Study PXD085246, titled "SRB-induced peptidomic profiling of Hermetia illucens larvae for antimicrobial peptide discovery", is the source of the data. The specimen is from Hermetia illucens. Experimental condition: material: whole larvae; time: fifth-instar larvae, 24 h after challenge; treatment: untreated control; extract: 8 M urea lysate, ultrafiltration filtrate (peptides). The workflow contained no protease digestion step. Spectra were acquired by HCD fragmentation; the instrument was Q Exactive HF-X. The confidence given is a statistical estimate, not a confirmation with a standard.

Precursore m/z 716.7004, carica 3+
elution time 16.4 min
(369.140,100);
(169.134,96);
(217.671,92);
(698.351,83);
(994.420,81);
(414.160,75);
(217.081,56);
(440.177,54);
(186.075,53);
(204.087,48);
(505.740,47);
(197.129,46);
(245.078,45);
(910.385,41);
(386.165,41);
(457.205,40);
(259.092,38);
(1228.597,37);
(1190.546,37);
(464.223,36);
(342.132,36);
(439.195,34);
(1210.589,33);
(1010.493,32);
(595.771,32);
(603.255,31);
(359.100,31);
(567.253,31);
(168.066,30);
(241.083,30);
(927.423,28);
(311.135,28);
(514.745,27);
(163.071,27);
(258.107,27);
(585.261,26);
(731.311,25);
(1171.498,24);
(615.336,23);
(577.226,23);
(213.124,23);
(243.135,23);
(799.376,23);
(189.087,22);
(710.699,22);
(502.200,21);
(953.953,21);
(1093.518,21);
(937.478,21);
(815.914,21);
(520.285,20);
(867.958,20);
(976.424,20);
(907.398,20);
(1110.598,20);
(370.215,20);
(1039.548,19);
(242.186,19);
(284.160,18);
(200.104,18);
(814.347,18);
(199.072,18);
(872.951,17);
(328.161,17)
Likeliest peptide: KLEARQQANAKGLYYHEE (confidence 90%)
PTMs: none | Calculated monoisotopic mass: 2147.0760 Da | Share of listed intensity explained: 17% | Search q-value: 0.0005 | Protein match: Uncharacterized protein (HERILL_LOCUS118, A0A7R8U9L6) | Protein positions: 161-178 | Taxon: Hermetia illucens | Observed mass: 2147.079 Da | Order not fixed by the main ion series: E3-N9, G12-Y14, H16-E18
Annotated peaks: 213.124 -> b4-NH3++; 242.186 -> b2; 259.092 -> y2-H2O; 414.160 -> y3; 520.285 -> b9++; 577.226 -> y4; 710.699 -> precursor-H2O+++; 867.958 -> b15++; 910.385 -> y7; 953.953 -> y16++; 1010.493 -> y17++; 1039.548 -> b9; 1110.598 -> b10